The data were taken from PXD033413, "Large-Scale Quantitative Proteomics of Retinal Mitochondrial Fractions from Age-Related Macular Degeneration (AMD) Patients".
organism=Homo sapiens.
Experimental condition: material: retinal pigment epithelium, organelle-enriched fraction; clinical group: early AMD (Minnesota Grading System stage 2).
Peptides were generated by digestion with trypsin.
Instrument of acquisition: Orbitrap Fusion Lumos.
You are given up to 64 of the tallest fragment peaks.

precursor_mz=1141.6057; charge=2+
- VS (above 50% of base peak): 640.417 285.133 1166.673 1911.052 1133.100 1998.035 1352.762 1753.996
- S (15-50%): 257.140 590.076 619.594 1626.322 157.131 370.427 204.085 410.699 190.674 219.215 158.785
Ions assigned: y6 at 640.42; y11 at 1166.67; y19 at 1911.05; b2 at 285.13; a2 at 257.14; precursor-17^2 at 1133.10
Putative peptide: HFSSAGTIESVNLDAIPLAIAR
Match probability: 60%
Competing matches: other, 40%
Precursor neutral mass: 2281.197 Da